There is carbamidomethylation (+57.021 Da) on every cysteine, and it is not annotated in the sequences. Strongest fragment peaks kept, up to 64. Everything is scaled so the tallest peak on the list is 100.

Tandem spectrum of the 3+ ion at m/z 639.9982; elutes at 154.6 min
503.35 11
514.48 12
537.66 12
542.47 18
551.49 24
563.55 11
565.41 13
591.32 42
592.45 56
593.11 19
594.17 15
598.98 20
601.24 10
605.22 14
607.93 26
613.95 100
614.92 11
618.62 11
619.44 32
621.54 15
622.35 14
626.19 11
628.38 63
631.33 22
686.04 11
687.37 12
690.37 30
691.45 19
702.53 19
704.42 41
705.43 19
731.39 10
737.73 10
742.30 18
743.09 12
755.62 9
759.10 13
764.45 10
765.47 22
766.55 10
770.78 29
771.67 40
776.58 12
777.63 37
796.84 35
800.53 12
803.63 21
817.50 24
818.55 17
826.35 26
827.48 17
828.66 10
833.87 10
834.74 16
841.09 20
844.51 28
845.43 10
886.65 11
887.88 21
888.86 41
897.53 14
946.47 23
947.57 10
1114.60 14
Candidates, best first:
  [Acetyl]-TSFHESIKELISEVEK (firm)
Modifications: acetylation on the N-terminus
Theoretical neutral mass: 1916.9731 Da
Precursor error: -0.2 ppm
Matched intensity: 26%
Bond coverage: 8 of 15
Precursor neutral mass: 1916.973 Da
Interpreted peaks:
y5+	591.32
y6+ +I	704.42
y7+ +L	817.50
y8+ +E	946.47
y12++	702.53
y15+++ +SFH	592.45
b6+	731.39
b9++ +IKE	551.49
b10++ +L	607.93
b15++	886.65
y6-NH3+	687.37
b7+ or y14++	844.51
y6+ isotope	705.43
y8+ isotope	947.57

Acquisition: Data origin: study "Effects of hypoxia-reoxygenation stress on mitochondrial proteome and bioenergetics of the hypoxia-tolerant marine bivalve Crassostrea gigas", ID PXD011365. Taxonomy: Magallana gigas. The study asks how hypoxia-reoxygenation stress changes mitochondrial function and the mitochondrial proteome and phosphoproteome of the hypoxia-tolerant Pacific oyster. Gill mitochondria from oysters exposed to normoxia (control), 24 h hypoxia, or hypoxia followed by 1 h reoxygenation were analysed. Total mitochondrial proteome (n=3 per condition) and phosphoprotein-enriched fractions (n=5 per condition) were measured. Conditions of this sample: material: gill mitochondria; extract: phosphoprotein-enriched mitochondrial proteins. Protease for the digest: trypsin. The experiment used CID for fragmentation. Fragments were measured at unit resolution, so match them within 0.5 m/z.